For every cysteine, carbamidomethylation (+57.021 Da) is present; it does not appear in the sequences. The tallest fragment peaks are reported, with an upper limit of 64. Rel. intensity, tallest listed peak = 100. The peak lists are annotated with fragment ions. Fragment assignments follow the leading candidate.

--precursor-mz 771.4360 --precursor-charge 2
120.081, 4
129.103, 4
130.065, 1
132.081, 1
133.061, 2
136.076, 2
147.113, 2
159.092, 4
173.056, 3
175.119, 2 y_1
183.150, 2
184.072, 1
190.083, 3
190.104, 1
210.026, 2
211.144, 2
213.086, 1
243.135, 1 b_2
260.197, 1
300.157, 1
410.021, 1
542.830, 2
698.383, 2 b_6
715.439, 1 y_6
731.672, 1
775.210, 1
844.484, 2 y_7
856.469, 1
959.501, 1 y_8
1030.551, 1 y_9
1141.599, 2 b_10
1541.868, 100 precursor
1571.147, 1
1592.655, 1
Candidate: [Acetyl]-VTIRADEISNIIR, probability 0.90
Mods: acetylation on the N-terminus; Theoretical neutral mass: 1540.8573 Da; Matched intensity: 70%; Cleavages seen: 7 of 12; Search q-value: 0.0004; Protein: ATP synthase subunit alpha, chloroplastic (atpA, P56757); Residues whose order the peaks leave open: V1-T2, I3-R4, I8-N10

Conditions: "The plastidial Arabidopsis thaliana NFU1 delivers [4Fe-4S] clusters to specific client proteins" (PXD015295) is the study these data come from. organism=Arabidopsis thaliana. Sample conditions: material: seedlings; time: 14 days; extract: anti-GFP co-immunoprecipitate. Peptides were generated by digestion with trypsin. Source instrument: Q Exactive. These are deconvoluted peaks, so an ion of higher charge, the precursor included, can appear at its 1+ m/z.